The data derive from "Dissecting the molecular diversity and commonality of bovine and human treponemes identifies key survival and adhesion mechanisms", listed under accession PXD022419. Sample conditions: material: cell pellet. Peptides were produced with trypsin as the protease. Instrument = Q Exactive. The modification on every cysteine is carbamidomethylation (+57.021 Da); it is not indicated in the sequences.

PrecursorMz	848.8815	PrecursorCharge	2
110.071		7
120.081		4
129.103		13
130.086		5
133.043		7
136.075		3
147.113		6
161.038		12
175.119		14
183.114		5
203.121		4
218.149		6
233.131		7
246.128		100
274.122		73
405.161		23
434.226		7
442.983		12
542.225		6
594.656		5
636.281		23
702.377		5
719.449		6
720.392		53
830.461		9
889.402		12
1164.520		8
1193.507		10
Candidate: CIMVTNNEVSDSEAK
P(correct): 0.99
Formula: C67H113N19O28S2; Calculated monoisotopic mass: 1695.7444 Da; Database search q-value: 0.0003; Protein: Site-specific DNA-methyltransferase (FUT82_12495, A0AAE6IV25); Precursor neutral mass: 1695.748 Da; Order taken from the database: C1-I2, T5-V9, S10-D11, S12-E13
Fragment ions: 129.10 (y1-H2O) | 130.09 (y1-NH3) | 133.04 (a1) | 147.11 (y1) | 218.15 (y2) | 246.13 (a2) | 274.12 (b2) | 405.16 (b3) | 434.23 (y4) | 636.28 (y6) | 1193.51 (y11)